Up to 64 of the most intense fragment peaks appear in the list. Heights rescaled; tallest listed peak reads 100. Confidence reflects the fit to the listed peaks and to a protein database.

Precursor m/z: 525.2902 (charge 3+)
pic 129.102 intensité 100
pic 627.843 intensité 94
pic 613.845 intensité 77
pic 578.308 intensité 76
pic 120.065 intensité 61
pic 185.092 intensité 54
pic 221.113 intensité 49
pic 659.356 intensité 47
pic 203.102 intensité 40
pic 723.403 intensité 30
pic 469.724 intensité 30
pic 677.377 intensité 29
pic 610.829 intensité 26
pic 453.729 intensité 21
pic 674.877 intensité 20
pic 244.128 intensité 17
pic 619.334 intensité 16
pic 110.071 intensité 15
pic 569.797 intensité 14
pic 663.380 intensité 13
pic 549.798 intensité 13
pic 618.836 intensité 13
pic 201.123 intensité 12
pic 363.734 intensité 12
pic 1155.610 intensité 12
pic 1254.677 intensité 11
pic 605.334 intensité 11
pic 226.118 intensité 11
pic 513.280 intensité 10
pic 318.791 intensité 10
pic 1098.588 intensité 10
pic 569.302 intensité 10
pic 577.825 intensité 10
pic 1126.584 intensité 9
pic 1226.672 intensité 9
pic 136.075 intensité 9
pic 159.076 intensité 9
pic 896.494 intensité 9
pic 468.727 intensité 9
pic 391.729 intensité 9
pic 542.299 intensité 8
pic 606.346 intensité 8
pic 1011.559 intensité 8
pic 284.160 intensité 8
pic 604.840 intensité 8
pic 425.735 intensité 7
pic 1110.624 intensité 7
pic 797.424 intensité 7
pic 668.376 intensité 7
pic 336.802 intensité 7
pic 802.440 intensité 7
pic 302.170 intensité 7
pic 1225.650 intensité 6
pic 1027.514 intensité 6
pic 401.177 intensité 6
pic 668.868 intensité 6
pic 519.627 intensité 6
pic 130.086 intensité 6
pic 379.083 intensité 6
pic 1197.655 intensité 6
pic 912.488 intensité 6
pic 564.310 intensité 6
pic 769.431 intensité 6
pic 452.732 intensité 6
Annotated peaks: 120.065 = y1 +T, 221.113 = y2 +T, 244.128 = b2 +KD, 802.440 = b7, 1098.588 = b10 +PAQ, 549.798 = b10^2, 1155.610 = b11 +G, 578.308 = b11^2, 1254.677 = b12 +V, 627.843 = b12^2, 677.377 = b13^2 +V, 203.102 = y2-18, 302.170 = y3-18, 226.118 = b2-18, 569.302 = b11-18^2, 569.797 = b11-17^2, 618.836 = b12-18^2, 619.334 = b12-17^2, 668.376 = b13-18^2, 668.868 = b13-17^2, 201.123 = VT internal
Rank 1: KDTLTSRPAQGVVTT - very high
PTMs: none
Bond coverage: 7 of 14
Protein's organism: Homo sapiens
Precursor neutral mass: 1572.849 Da
Order taken from the database: K1-D2, T3-R7, P8-Q10

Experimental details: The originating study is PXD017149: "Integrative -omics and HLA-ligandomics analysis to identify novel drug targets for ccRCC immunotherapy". The sample material stems from Homo sapiens. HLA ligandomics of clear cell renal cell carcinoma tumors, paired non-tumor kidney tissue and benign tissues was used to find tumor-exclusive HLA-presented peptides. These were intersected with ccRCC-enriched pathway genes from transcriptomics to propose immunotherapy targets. Sample conditions: material: tumor tissue; clinical group: clear cell renal cell carcinoma; extract: HLA class II peptides (Tü39 and L243 immunoprecipitation). Undigested sample; no protease applied. Data were collected with HCD fragmentation on LTQ Orbitrap.